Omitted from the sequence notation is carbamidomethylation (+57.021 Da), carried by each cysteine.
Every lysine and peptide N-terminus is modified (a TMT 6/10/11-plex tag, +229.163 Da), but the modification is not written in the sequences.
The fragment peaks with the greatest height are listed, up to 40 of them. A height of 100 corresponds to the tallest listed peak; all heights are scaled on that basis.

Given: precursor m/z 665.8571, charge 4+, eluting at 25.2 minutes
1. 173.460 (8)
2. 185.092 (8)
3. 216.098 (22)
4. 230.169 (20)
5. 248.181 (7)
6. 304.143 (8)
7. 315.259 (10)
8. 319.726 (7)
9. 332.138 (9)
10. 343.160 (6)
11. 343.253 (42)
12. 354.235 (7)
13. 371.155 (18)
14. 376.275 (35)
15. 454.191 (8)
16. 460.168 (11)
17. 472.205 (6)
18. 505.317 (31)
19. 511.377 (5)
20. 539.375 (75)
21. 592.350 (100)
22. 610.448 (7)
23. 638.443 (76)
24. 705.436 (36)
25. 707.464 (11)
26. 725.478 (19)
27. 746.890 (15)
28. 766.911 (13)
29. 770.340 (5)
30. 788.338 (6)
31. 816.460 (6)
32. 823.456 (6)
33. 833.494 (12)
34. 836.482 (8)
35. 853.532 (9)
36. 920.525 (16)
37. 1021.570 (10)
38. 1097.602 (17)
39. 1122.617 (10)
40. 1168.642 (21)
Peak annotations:
- y1, 376.275
- y2, 505.317
- y3, 592.350
- y4, 705.436
- y5, 833.494
- y6, 920.525
- y7, 1021.570
- y8, 1122.617
- y12^2+, 746.890
- b1, 343.253
- b3, 539.375
- b4, 638.443
- b5, 725.478
- b6, 853.532
- b8, 1097.602
- b9, 1168.642
- y5-NH3, 816.460
- b5-H2O, 707.464
- a1, 315.259
- a3, 511.377
- a4, 610.448
- internal-PS, 185.092
- internal-SQ, 216.098
- internal-DAPS, 371.155
- internal-SQED, 460.168
- internal-PSGET, 472.205
- whole tag, 230.169
Assignment: IPVVSQEDAPSGETTSQLSEK
Confidence: 0.99
Modified residues: only the fixed ones | Monoisotopic mass: 2659.3958 Da | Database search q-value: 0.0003 | Observed mass: 2659.399 Da

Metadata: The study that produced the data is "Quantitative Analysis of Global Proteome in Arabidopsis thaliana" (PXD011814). The sample under study is from Arabidopsis thaliana. Sample details: material: seedling. Digestion was done with trypsin. Mass spectrometer Q Exactive, fragmentation HCD.